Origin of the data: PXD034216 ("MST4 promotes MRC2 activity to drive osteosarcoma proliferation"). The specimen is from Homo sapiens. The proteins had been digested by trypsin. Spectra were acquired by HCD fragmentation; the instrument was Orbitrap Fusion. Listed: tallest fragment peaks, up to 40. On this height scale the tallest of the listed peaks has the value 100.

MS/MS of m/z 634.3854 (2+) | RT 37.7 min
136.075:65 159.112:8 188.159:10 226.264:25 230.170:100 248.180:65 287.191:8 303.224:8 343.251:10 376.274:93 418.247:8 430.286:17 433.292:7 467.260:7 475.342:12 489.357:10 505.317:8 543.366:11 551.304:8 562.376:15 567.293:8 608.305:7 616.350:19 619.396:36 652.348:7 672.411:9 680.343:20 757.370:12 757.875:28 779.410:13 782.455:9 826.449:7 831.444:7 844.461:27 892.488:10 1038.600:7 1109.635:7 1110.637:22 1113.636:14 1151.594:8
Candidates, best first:
* [TMT6plex]-GYTEVLK[TMT6plex] (confidence 0.99)
Matched intensity: 43%; Bonds covered: 5 of 6; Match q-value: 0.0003; Species: Homo sapiens; Observed mass: 1266.756 Da; Residues the ladder does not order: Y2-T3
Fragment matches: 376.274 [y1], 489.357 [y2], 287.191 [b1], 551.304 [b3], 680.343 [b4], 779.410 [b5], 892.488 [b6], 652.348 [a4], 136.075 [imm Y], 230.170 [cleaved tag]